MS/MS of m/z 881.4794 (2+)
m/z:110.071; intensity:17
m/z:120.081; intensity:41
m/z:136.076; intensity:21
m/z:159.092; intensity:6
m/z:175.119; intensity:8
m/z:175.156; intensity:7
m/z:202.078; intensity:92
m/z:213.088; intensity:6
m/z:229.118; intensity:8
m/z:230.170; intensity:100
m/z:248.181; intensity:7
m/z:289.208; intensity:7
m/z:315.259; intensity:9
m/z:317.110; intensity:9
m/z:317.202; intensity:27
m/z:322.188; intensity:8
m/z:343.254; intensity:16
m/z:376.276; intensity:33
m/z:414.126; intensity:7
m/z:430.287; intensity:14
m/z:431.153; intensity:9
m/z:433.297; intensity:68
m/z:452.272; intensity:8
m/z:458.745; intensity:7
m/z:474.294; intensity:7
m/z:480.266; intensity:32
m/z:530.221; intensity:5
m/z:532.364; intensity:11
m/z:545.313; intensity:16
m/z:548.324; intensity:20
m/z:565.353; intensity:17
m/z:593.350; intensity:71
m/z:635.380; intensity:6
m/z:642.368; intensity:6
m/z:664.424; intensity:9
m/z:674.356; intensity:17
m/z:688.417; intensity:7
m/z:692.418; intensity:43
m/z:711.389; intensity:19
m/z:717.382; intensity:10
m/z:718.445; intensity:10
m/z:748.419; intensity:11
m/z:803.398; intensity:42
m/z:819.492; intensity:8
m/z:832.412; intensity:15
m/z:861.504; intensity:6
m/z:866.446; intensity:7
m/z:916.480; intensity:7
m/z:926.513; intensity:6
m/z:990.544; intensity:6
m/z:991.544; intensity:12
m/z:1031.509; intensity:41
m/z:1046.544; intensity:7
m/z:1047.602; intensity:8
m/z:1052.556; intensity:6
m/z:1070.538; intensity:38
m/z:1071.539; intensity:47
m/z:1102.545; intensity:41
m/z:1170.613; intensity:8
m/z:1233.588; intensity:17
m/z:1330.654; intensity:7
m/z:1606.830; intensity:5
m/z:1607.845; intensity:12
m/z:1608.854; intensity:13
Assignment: [TMT6plex]-SYLVPFDYN[Deamidated]GK[TMT6plex]
P(correct): 99%
Lower-ranked matches: none
Modifications: a TMT 6/10/11-plex tag on the N-terminus, deamidation on N9 and a TMT 6/10/11-plex tag on K11; Chemical formula: C78[13C]8H126N14[15N]2O23; Error: +2.9 ppm; Bonds covered: 8 of 10; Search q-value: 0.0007
Matched peaks:
m/z:110.071; intensity:17; ion:none
m/z:120.081; intensity:41; ion:imm(F)
m/z:136.076; intensity:21; ion:imm(Y)
m/z:159.092; intensity:6; ion:none
m/z:175.119; intensity:8; ion:none
m/z:175.156; intensity:7; ion:none
m/z:202.078; intensity:92; ion:none
m/z:213.088; intensity:6; ion:none
m/z:229.118; intensity:8; ion:none
m/z:230.170; intensity:100; ion:tag ion
m/z:248.181; intensity:7; ion:none
m/z:289.208; intensity:7; ion:a1+
m/z:315.259; intensity:9; ion:none
m/z:317.110; intensity:9; ion:none
m/z:317.202; intensity:27; ion:b1+
m/z:322.188; intensity:8; ion:none
m/z:343.254; intensity:16; ion:none
m/z:376.276; intensity:33; ion:y1+
m/z:414.126; intensity:7; ion:none
m/z:430.287; intensity:14; ion:none
m/z:431.153; intensity:9; ion:none
m/z:433.297; intensity:68; ion:y2+
m/z:452.272; intensity:8; ion:a2+
m/z:458.745; intensity:7; ion:none
m/z:474.294; intensity:7; ion:none
m/z:480.266; intensity:32; ion:b2+
m/z:530.221; intensity:5; ion:none
m/z:532.364; intensity:11; ion:none
m/z:545.313; intensity:16; ion:none
m/z:548.324; intensity:20; ion:y3+
m/z:565.353; intensity:17; ion:a3+
m/z:593.350; intensity:71; ion:b3+
m/z:635.380; intensity:6; ion:none
m/z:642.368; intensity:6; ion:none
m/z:664.424; intensity:9; ion:a4+
m/z:674.356; intensity:17; ion:none
m/z:688.417; intensity:7; ion:none
m/z:692.418; intensity:43; ion:b4+
m/z:711.389; intensity:19; ion:y4+
m/z:717.382; intensity:10; ion:none
m/z:718.445; intensity:10; ion:none
m/z:748.419; intensity:11; ion:none
m/z:803.398; intensity:42; ion:none
m/z:819.492; intensity:8; ion:none
m/z:832.412; intensity:15; ion:none
m/z:861.504; intensity:6; ion:none
m/z:866.446; intensity:7; ion:none
m/z:916.480; intensity:7; ion:none
m/z:926.513; intensity:6; ion:none
m/z:990.544; intensity:6; ion:none
m/z:991.544; intensity:12; ion:none
m/z:1031.509; intensity:41; ion:none
m/z:1046.544; intensity:7; ion:none
m/z:1047.602; intensity:8; ion:none
m/z:1052.556; intensity:6; ion:none
m/z:1070.538; intensity:38; ion:y7+
m/z:1071.539; intensity:47; ion:y7+ M+1
m/z:1102.545; intensity:41; ion:none
m/z:1170.613; intensity:8; ion:none
m/z:1233.588; intensity:17; ion:none
m/z:1330.654; intensity:7; ion:none
m/z:1606.830; intensity:5; ion:none
m/z:1607.845; intensity:12; ion:none
m/z:1608.854; intensity:13; ion:none

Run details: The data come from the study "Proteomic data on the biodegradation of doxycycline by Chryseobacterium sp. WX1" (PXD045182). The sample under study is from Chryseobacterium sp. P567. Conditions of this sample: strain: WX1; material: cells; time: 24 h; medium: doxycycline degradation medium. Digestion protease: trypsin. These are HCD spectra acquired on Orbitrap Exploris 480.